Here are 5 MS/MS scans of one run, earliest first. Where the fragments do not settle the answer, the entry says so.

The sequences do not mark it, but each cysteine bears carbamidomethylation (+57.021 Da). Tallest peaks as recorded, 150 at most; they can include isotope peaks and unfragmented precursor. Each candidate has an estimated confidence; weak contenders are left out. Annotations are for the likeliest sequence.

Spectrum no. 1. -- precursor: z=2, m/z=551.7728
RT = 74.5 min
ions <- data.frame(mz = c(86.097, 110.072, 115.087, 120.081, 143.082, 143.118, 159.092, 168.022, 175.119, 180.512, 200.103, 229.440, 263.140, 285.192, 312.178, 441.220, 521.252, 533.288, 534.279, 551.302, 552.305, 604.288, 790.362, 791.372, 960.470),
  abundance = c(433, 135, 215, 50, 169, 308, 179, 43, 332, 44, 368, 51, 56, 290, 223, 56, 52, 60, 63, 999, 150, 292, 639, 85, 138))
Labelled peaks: y_1 +R = 175.119 | y_2 +H = 312.178 | y_3 +E = 441.220 | y_4 +Y = 604.288 | y_5 +W = 790.362 | y_7 +GI = 960.470 | b_2 +AA = 143.082 | b_3 +G = 200.103 | a_2 = 115.087 | immonium L/I = 86.097 | immonium H = 110.072 | immonium W = 159.092 | y_5 isotope = 791.372
Sequence: AAGIWYEHR
Posterior probability: 99%

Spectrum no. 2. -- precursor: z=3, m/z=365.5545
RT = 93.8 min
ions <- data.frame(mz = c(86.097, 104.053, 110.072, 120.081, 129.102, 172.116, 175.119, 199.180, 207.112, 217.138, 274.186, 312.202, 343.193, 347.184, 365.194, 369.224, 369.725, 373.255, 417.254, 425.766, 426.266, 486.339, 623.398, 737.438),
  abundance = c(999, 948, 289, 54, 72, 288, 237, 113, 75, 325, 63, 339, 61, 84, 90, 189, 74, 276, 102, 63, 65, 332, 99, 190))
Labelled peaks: y_1 +R = 175.119 | y_2 +V = 274.186 | y_3 +V = 373.255 | y_4 +L = 486.339 | y_5 +H = 623.398 | y_5++ = 312.202 | y_6 +N = 737.438 | y_6++ = 369.224 | y_7++ +L = 425.766 | y_7-NH3++ = 417.254 | a_2 = 217.138 | int(LNH) = 365.194 | immonium L/I = 86.097 | immonium M = 104.053 | immonium H = 110.072 | y_6++ isotope = 369.725 | y_7++ isotope = 426.266
Sequence: MLLNHLVVR
Posterior probability: 99%

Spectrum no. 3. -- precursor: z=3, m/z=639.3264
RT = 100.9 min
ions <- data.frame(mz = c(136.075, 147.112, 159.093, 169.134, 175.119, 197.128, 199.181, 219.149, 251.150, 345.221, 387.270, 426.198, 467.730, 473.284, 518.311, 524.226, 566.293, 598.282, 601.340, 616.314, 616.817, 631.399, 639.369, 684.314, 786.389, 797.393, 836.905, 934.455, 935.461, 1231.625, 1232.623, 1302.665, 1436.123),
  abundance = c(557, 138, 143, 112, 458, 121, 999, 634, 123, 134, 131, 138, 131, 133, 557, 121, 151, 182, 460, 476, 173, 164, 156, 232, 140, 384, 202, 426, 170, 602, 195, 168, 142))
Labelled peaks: y_1 +R = 175.119 | y_5 = 684.314 | y_6 +L = 797.393 | y_7 +H = 934.455 | y_7++ = 467.730 | y_10 +PSI = 1231.625 | y_10++ = 616.314 | y_11 +A = 1302.665 | a_2 = 199.181 | int(IH) = 251.150 | immonium Y = 136.075 | y_10++ isotope = 616.817 | y_7 isotope = 935.461 | y_10 isotope = 1232.623
Sequence: LLDNGTAPSIHLYTMNR
Posterior probability: 90%

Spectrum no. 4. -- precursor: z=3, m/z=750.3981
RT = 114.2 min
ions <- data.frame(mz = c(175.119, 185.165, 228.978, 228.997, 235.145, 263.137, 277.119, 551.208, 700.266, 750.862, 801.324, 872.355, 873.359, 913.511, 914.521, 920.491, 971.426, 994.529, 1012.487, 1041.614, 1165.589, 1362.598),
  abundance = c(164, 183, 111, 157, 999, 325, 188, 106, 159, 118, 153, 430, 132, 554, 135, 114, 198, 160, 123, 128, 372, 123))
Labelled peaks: y_1 +R = 175.119 | y_8 = 913.511 | y_9 +K = 1041.614 | y_16++ = 920.491 | b_2 +YV = 263.137 | a_2 = 235.145 | int(FE) = 277.119 | y_8 isotope = 914.521
Sequence: YVFEIEVAQEKPVNLDTVR
Posterior probability: 90%

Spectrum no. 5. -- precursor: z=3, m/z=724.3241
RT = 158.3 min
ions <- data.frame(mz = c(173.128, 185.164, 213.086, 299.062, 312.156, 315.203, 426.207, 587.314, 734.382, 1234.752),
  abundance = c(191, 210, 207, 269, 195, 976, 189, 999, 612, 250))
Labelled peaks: y_3 +PAK = 315.203 | y_7 = 587.314 | y_8 +F = 734.382 | int(PD) = 213.086 | int(PDV) = 312.156
Sequence: VDMPDVGEMMANFFGGSAPAK
Posterior probability: 60%

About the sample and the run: The sample was prepared from Caenorhabditis elegans. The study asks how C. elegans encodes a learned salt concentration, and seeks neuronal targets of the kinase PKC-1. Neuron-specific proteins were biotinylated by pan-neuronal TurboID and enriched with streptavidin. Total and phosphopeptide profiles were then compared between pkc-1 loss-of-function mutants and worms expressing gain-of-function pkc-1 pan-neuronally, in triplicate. Sample conditions: material: whole animals, neuronal proteins labelled by TurboID; genotype: pan-neuronal pkc-1(A160E) gain of function; pan-neuronal TurboID; time: young adult; extract: streptavidin-enriched proteins, total peptides. Protein cleavage by trypsin. Instrument: Q Exactive HF; fragmentation: HCD.